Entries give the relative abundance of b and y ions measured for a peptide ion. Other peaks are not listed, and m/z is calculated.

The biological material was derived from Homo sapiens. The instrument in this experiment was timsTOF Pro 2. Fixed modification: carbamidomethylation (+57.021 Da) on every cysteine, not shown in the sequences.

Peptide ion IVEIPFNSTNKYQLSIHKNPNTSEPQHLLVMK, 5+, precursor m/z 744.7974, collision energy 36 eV
213.160	263	b2
278.153	999	y2
342.202	648	b3
377.222	834	y3
455.286	516	b4
483.284	768	y8^2
490.306	220	y4
547.805	659	y9^2
603.390	351	y5
641.845	121	y11^2
740.449	285	y6
747.393	373	y13^2
813.451	834	b7
868.462	428	y15^2
924.499	110	b16^2
936.991	307	y16^2
965.560	615	y8
1037.049	373	y18^2
1094.603	626	y9
1157.620	296	y20^2
1181.635	483	y10
1239.152	132	y21^2
1282.682	143	y11
1493.778	121	y13

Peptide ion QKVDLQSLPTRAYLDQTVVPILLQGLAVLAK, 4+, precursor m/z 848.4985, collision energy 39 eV
400.219	562	b7^2
501.340	219	y5
584.340	390	b5
614.424	172	y6
618.408	484	y12^2
671.445	156	y7
799.504	156	y8
912.515	390	b8
912.588	390	y9
979.521	578	b17^2
1025.672	156	y10
1235.809	671	y12
1334.877	999	y13

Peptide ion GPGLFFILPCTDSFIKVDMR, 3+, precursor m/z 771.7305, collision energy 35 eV
212.103	635	b3
306.159	439	y2
325.187	271	b4
421.186	215	y3
472.255	392	b5
498.271	999	y8^2
520.255	93	y4
619.324	93	b6
648.350	290	y5
734.850	934	y12^2
761.434	383	y6
791.392	495	y13^2
845.492	541	b8
921.468	775	y15^2
995.002	121	y16^2
995.534	187	y8
1004.516	112	b18^2
1110.561	196	y9
1371.640	383	y11
1468.692	93	y12

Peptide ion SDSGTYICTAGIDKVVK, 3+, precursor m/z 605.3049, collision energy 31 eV
246.181	110	y2
290.098	229	b3
345.250	467	y3
347.120	614	b4
379.742	275	y7^2
448.167	92	b5
473.345	293	y4
545.800	192	y10^2
588.372	412	y5
602.342	687	y11^2
611.231	422	b6
683.874	92	y12^2
701.456	330	y6
734.397	302	y13^2
758.477	999	y7
762.908	229	y14^2
829.514	532	y8
863.938	330	y16^2
930.562	513	y9
1090.593	687	y10
1203.677	522	y11

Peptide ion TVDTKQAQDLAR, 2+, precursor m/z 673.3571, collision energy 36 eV
316.150	81	b3
359.240	366	y3
474.267	366	y4
545.293	439	b5
602.326	187	y5
673.352	999	b6
673.363	641	y6
801.421	325	y7
872.447	227	b8
929.516	666	y8
1030.564	195	y9
1145.591	374	y10

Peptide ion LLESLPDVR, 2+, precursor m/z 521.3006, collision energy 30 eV
227.175	648	b2
274.187	364	y2
356.218	999	b3
486.267	472	y4
653.387	324	b6
686.383	270	y6
768.414	149	b7
815.426	770	y7

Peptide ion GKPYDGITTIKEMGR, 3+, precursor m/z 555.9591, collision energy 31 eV
310.663	274	y5^2
363.181	593	y3
417.729	648	y7^2
468.253	999	y8^2
492.223	154	y4
553.305	450	y10^2
610.819	428	y11^2
620.318	505	y5
692.350	274	y12^2
731.372	670	b7
733.403	121	y6
740.877	977	y13^2
834.450	461	y7
935.498	615	y8
1105.603	714	y10
1220.630	110	y11
1383.694	351	y12

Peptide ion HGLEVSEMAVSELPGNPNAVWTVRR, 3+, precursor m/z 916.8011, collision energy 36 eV
308.172	307	b3
408.746	461	y6^2
437.214	722	b4
536.283	876	b5
570.771	753	b11^2
623.315	461	b6
683.871	938	y12^2
848.450	538	y15^2
999.023	169	y18^2
1063.544	999	y19^2
1107.060	384	y20^2
1221.116	200	y22^2
1269.578	307	b12
1277.658	584	y23^2
1287.642	430	b24^2
1306.168	492	y24^2
1382.662	200	b13

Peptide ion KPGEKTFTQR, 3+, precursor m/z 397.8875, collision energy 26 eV
226.155	269	b2
283.176	166	b3
303.178	439	y2
390.722	229	y6^2
404.225	650	y3
412.219	215	b4
455.243	390	y7^2
483.754	282	y8^2
532.280	220	y9^2
540.314	237	b5
551.294	905	y4
652.341	999	y5
780.436	614	y6
788.430	116	b7
889.478	45	b8
909.479	184	y7
966.500	336	y8

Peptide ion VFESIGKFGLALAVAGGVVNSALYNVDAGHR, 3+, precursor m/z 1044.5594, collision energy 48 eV
247.144	118	b2
369.199	999	y3
376.187	118	b3
440.236	141	y4
463.219	317	b4
466.223	247	y8^2
555.263	599	y5
558.283	118	y10^2
575.319	470	b11^2
576.303	576	b5
631.861	705	b12^2
633.324	576	b6
654.332	799	y6
658.821	823	y12^2
667.379	729	b13^2
708.355	118	y13^2
716.914	705	b14^2
768.375	235	y7
786.400	917	y15^2
931.438	505	y8
935.482	129	y19^2
1027.542	118	y21^2
1044.522	129	y9
1044.578	987	b22^2
1078.593	129	b10
1084.085	118	y22^2
1112.595	294	y23^2
1149.630	270	b11
1250.177	235	y25^2
1262.714	259	b12
1278.688	270	y26^2
1316.634	599	y12
1415.703	540	y13
1432.820	176	b14
1503.857	118	b15
1571.792	129	y15
1617.900	646	b17
1628.814	259	y16
1699.851	118	y17

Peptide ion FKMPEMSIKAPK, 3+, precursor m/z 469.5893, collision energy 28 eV
244.166	488	y2
315.203	315	y3
407.211	228	b3
443.298	409	y4
500.778	999	y9^2
556.382	173	y5
566.299	212	y10^2
633.307	346	b5
643.414	315	y6
774.454	87	y7
903.497	79	y8
1000.550	94	y9